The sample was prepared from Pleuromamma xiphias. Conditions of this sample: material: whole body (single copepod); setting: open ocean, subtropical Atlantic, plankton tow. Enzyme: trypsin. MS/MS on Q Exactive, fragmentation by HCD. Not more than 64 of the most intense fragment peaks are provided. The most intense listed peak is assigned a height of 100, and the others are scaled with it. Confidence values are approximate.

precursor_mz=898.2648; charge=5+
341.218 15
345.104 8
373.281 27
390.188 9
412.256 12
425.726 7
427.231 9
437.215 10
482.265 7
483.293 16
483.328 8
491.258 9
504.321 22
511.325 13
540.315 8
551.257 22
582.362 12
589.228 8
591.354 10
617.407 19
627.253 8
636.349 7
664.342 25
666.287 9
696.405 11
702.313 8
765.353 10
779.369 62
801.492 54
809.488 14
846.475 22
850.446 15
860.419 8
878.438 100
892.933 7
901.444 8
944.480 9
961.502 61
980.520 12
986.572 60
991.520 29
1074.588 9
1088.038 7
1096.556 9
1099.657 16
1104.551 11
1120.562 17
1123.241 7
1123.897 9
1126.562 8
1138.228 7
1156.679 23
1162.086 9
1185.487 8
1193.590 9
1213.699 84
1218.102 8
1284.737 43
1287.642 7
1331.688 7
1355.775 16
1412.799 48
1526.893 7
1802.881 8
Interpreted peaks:
- b4, 437.22
- b5, 551.26
- b6, 664.34
- b7, 779.37
- b7(2+), 390.19
- b8, 878.44
- b9, 991.52
- b10, 1120.56
- b8-18, 860.42
- a6, 636.35
- a8, 850.45
- int. DND, 345.10
Best match: LGEHNIDVLEGNEQFINAAK(+6.02)IITHPNFNGNTLDNDIMLIK(+6.02) [60%]
Neutral mass: 4486.288 Da